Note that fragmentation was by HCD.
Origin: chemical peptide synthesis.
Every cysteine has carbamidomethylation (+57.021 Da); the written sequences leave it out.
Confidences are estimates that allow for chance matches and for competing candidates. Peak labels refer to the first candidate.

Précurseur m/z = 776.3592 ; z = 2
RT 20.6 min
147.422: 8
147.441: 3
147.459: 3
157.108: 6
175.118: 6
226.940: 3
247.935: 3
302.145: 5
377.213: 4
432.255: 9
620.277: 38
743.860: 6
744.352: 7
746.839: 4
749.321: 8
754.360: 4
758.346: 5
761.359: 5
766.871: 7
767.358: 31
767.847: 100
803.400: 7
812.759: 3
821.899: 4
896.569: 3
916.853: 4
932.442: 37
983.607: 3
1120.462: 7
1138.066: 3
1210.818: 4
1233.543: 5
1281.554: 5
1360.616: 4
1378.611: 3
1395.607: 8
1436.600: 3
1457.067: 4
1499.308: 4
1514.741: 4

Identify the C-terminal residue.
R = arginine.

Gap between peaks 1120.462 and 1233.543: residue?
The two peaks differ by 113.081; this matches leucine or isoleucine (L/I), residue mass 113.084.

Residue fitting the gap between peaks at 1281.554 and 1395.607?
A residue mass of 114.043, that of asparagine (N), matches the observed gap of 114.053.

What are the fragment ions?
175.118 = y1 +R, 432.255 = y4 +ISG, 803.400 = y7 +QNE, 932.442 = y8 +E, 1281.554 = y11 +SFD, 1395.607 = y12 +N, 620.277 = b5, 749.321 = b6 +E, 1120.462 = b9 +QNE, 1233.543 = b10 +I, 157.108 = y1-H2O, 302.145 = y3-NH3, 767.358 = parent-H2O++, 767.847 = parent-NH3++

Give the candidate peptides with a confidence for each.
  RNSFDEQNEISGR (99%)